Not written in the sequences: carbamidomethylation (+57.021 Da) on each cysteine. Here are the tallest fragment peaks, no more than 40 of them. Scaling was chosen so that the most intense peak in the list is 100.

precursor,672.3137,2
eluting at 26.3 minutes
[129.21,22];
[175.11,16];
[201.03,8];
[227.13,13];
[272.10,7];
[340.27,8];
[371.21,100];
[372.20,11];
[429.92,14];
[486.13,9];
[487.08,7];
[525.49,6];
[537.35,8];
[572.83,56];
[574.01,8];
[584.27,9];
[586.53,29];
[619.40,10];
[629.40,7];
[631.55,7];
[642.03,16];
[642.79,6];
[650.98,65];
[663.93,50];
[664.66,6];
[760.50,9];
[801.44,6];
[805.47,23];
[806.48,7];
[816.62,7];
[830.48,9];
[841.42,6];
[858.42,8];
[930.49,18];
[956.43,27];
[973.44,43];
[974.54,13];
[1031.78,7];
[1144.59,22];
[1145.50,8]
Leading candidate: (carb)-EPTDRTDDPVR
Confidence in the match: tentative, 40%
Could also be: other, tentative, 60%
Precursor neutral mass: 1342.613 Da
Assignments:
y1	175.11
y8	973.44
y10²⁺	586.53
b5	642.03
y5-NH3	584.27
y3 or b3	371.21
y7²⁺ or b7²⁺	429.92
b4 or y4	486.13
y7 or b7	858.42
b8-NH3 or y8-NH3	956.43
y8 13C	974.54

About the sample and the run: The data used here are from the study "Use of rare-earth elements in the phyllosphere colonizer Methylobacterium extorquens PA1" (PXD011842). The sample under study is from Methylorubrum extorquens PA1. Recorded for this sample: strain: PA1; material: bacterial cells. Proteins were subjected to digestion with trypsin. MS2 spectra: HCD, acquired on Orbitrap Fusion. The fragment scans are low resolution (about ±0.5 m/z).